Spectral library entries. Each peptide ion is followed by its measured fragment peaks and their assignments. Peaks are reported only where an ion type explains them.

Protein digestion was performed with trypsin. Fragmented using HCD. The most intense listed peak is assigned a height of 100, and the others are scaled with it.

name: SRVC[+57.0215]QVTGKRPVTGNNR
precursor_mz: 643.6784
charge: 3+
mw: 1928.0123
         m/z          I %          ion
--------------------------------------
     158.092            9       y1-NH3
     175.119           23           y1
     186.123            9  internal-GK
     227.114           40       b2-NH3
     244.140           13           b2
     272.134            6       y2-NH3
     289.095            7 internal-C[+57.0215]Q
     325.199            4       b3-H2O
     326.182           11       b3-NH3
     343.210            3           b3
     379.199            7         y7^2
     388.163            7 internal-VC[+57.0215]Q
     448.738            3     y8-NH3^2
     457.251            4         y8^2
     460.224            8           y4
     503.240            9           b4
     521.300            3         y9^2
     549.810            7        y10^2
     561.275           22           y5
     578.309           15    b10-NH3^2
     586.818           40        b10^2
     591.818            3    y11-NH3^2
     600.333           17        y11^2
     631.299           16           b5
     637.674           17   prec-H2O^3
     638.003           91   prec-NH3^3
     649.865           16        y12^2
     660.340            8           y6
     702.370           14           a6
     705.382            7    y13-NH3^2
     713.895           17        y13^2
     730.367           12           b6
     740.374            9       y7-NH3
     757.393          100           y7
     763.912            8        b14^2
     793.914           38        y14^2
     803.421            4           a7
     812.418            3    b15-NH3^2
     813.407            3       b7-H2O
     820.941           15        b15^2
     831.423            6           b7
     834.941            4    y15-NH3^2
     843.445           43        y15^2
     869.452            3    b16-NH3^2
     877.957           16        b16^2
     878.452           26    b16^2 M+1
     888.433           10           b8
     896.471            9       y8-NH3
    1016.540            8           b9
    1081.582            6      y10-NH3
    1182.642            7      y11-NH3
P(correct): 0.99

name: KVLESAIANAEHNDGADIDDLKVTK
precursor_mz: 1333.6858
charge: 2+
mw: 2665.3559
         m/z          I %          ion
--------------------------------------
     200.175            7           a2
     210.158            6       b2-H2O
     243.133            6  internal-LE
     248.159           20           y2
     312.152            8 internal-LES-H2O
     323.242            7       b3-H2O
     330.164            7 internal-LES
     341.252           20           b3
     347.229           27           y3
     401.203            8 internal-LESA
     456.278            7 internal-DLKV
     470.293           18           b4
     475.324           40           y4
     557.327            6           b5
     588.408           54           y5
     600.367            9           a6
     610.356            8       b6-H2O
     628.367           39           b6
     703.431           48           y6
     741.452           42           b7
     812.491           29           b8
     818.455            8           y7
     931.547           49           y8
     982.455            8        b19^2
     997.565            7          b10
    1039.971           22        b20^2
    1096.513            7        b21^2
    1126.613           34          b11
    1160.561            8        b22^2
    1174.632           55          y11
    1201.085           14    b23-H2O^2
    1201.590           25    b23-NH3^2
    1210.125           29        b23^2
    1245.675           21      b12-H2O
    1260.613           21        b24^2
    1261.133           32    y24-NH3^2
    1263.681           26          b12
    1324.680           54   prec-H2O^2
    1325.180          100   prec-NH3^2
    1377.699            7          b13
    1403.685           21          y13
    1492.738           52          b14
    1540.752           27          y14
    1735.831           37          b17
    1740.820           20          y16
    1854.848           24          y17
    1925.916           30          y18
    1963.909           16          b19
    2039.000            6          y19
    2039.990           14      y19 M+1
    2078.979           35          b20
P(correct): 0.99

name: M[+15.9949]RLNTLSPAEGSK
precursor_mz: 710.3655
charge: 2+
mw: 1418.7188
         m/z          I %          ion
--------------------------------------
     101.107            1        imm K
     102.055            3        imm E
     129.102           30       y1-H2O
     130.086           15       y1-NH3
     147.112           26           y1
     216.134            5       y2-H2O
     217.118            1       y2-NH3
     234.144           18           y2
     238.118            1 internal-SPA-H2O
     240.145            1     b2-CH4SO
     256.128            4 internal-SPA
     273.156            5       y3-H2O
     287.118            1       b2-NH3
     291.165           38           y3
     298.140            7 internal-PAE
     329.183            1 internal-LNT
     355.161            4 internal-PAEG
     385.172            2 internal-SPAE
     402.197            7       y4-H2O
     416.721            3         b7^2
     420.208           12           y4
     442.194            3 internal-PAEGS
     467.270            1     b4-CH4SO
     491.244            4           y5
     531.277            3           b4
     568.321            3     b5-CH4SO
     570.287            5       y6-H2O
     588.297           25           y6
     632.320            4           b5
     657.317            1       y7-H2O
     675.330           10           y7
     678.366          100 prec-CH4SO^2
     681.403            6     b6-CH4SO
     701.362            5   prec-H2O^2
     701.859            9   prec-NH3^2
     745.400            7           b6
     768.435           16     b7-CH4SO
     788.417            1           y8
     804.435            3           a7
     814.420            5       b7-H2O
     832.437           19           b7
     889.458            1           y9
     936.523            6     b9-CH4SO
    1000.522            5           b9
    1003.495            2          y10
    1065.568           12    b10-CH4SO
    1116.578            1          y11
    1122.594            7    b11-CH4SO
    1129.570            5          b10
    1130.566            6      b10 M+1
    1186.581            1          b11
    1209.621            4    b12-CH4SO
P(correct): 0.99

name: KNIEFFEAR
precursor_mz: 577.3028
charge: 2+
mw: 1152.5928
         m/z          I %          ion
--------------------------------------
      84.081          100    imm K-NH3
      86.097           10      imm L/I
     101.108            8           a1
     102.055            3        imm E
     112.087            3    imm R-NH3
     120.081           86        imm F
     158.092            3       y1-NH3
     175.119           10           y1
     226.118           19       b2-NH3
     229.129            3       y2-NH3
     243.144            4           b2
     246.156           20           y2
     338.218            3       b3-H2O
     339.203            2       b3-NH3
     356.229            3           b3
     357.175            3 internal-NIE
     375.198            2           y3
     424.186            2 internal-EFF
     522.262            4           y4
     568.792            8   prec-NH3^2
     669.335           15           y5
     780.367            2       y6-H2O
     798.376           18           y6
     908.450            2           b7
     911.461           18           y7
    1008.479            3       y8-NH3
    1025.504           25           y8
P(correct): 0.99